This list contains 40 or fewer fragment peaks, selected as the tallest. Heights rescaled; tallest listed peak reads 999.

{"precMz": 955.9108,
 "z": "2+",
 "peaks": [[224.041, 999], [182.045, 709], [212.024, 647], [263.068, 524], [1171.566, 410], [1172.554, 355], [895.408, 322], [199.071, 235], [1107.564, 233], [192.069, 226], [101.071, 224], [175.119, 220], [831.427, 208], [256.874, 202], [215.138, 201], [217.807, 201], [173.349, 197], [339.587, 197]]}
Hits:
#1 DM[+15.9949]QDSFYITEETLM[+15.9949]R (probable)
Error: -0.2 ppm | Source protein: Phenylalanine--tRNA ligase alpha subunit (pheS, P17921) | Taxon: Bacillus subtilis | Stretches of unproven order: D1-M2, Q3-F6, Y7-I8, T9-M14
Ions assigned: 175.119 = y1 | 895.408 = y7 | 1171.566 = y9 | 263.068 = b2 | 1107.564 = y9-CH4SO | 199.071 = b2-CH4SO | 101.071 = immonium Q

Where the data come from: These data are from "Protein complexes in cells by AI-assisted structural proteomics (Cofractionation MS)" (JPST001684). Species of origin: Bacillus subtilis subsp. subtilis str. 168. Sample details: strain: 168. Digestion was done with trypsin. MS used: Q Exactive.